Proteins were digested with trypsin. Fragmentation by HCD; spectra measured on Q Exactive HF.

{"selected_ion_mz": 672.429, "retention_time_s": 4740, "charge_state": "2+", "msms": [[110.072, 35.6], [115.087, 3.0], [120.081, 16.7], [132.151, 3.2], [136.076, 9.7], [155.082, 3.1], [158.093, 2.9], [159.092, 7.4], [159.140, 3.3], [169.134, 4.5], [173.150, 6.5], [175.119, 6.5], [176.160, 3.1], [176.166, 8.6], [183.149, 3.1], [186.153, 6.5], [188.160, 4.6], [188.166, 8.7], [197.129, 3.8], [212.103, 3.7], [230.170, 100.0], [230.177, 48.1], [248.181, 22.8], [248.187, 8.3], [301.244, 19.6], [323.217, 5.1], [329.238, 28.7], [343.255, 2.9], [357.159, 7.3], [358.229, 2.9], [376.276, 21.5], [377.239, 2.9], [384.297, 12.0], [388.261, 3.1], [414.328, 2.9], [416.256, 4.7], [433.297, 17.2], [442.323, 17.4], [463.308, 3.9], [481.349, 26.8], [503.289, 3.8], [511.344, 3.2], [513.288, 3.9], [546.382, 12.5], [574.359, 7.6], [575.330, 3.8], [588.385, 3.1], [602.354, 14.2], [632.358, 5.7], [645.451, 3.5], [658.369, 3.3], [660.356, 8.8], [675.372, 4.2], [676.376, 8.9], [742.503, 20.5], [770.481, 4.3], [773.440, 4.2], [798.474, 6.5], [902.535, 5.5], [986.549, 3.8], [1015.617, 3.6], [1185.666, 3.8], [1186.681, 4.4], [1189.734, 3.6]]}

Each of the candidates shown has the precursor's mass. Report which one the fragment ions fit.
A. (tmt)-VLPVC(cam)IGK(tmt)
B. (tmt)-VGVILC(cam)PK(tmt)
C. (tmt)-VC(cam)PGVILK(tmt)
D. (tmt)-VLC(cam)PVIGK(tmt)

D fits best. b and y ions matched to peaks: 8 for A, 3 for B, 3 for C and 11 for D.

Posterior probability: 99%
Labelled peaks:
ion	m/z
y1	376.276
y2	433.297
y3	546.382
y4	645.451
y5	742.503
y6	902.535
y7	1015.617
b1	329.238
b2	442.323
b3	602.354
b5	798.474
a1	301.244
a2	414.328
a3	574.359
a5	770.481
int C(cam)PV	357.159
intact tag	230.170